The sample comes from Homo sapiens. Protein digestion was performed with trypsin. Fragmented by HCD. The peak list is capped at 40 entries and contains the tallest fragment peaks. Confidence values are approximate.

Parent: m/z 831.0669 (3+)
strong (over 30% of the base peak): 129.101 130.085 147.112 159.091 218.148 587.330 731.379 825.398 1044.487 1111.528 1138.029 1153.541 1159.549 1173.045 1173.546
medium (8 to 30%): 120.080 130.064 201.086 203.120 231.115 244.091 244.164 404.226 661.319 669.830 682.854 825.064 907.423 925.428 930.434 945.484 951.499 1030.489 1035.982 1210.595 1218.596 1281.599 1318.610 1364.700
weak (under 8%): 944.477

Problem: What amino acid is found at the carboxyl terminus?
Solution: Lysine, symbol K.

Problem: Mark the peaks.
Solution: 147.112 [y1] | 218.148 [y2] | 404.226 [y3] | 951.499 [y7] | 1111.528 [y8] | 1210.595 [y9] | 669.830 [y10^2] | 201.086 [b2] | 925.428 [b8] | 1153.541 [b10] | 1281.599 [b11] | 930.434 [b15^2] | 1044.487 [b17^2] | 1173.045 [b19^2] | 129.101 [y1-H2O] | 130.085 [y1-NH3] | 661.319 [y10-NH3^2] | 907.423 [b8-H2O] | 1035.982 [b17-NH3^2] | 825.064 [parent-H2O^3] | 825.398 [parent-NH3^3] | 244.091 [internal EN] | 159.091 [Imm-W] | 1173.546 [b19^2+i]

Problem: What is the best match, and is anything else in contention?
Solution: EAENPREVLDQVC(cam)YRVEWAK
Match confidence: firm, 99%

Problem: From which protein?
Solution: Splicing factor 3A subunit 1 (SF3A1, Q15459), residues 232 to 251.

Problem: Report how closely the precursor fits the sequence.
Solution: Taking 831.0727 as the calculated m/z, the error equals -6.9 ppm.

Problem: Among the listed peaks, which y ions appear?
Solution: y1, y2, y3, y7, y8, y9 and y10.